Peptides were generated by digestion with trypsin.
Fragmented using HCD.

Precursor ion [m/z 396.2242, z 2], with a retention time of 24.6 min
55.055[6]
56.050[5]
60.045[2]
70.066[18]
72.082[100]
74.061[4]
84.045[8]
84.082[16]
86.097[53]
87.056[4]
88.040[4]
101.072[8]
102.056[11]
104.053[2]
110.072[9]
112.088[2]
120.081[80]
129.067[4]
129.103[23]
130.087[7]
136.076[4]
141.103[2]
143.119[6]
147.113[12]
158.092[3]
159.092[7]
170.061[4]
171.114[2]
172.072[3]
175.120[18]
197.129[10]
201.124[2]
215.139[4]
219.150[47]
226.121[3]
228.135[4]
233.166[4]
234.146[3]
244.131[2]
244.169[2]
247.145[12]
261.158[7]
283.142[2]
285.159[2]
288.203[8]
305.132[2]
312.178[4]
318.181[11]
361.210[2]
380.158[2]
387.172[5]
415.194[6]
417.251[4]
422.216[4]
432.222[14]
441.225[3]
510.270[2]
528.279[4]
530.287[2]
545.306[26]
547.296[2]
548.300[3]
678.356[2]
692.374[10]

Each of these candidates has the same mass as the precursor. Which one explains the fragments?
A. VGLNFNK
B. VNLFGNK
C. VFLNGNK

Option C: VFLNGNK.

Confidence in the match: 99%
Assignments:
147.11	y1 +K
261.16	y2 +N
318.18	y3 +G
432.22	y4 +N
545.31	y5 +L
692.37	y6 +F
247.15	b2 +VF
129.10	y1-H2O
130.09	y1-NH3
244.13	y2-NH3
415.19	y4-NH3
528.28	y5-NH3
219.15	a2
172.07	internal NG
228.14	internal LN
285.16	internal LNG
72.08	imm V
84.08	imm K-NH3
86.10	imm L/I
87.06	imm N
120.08	imm F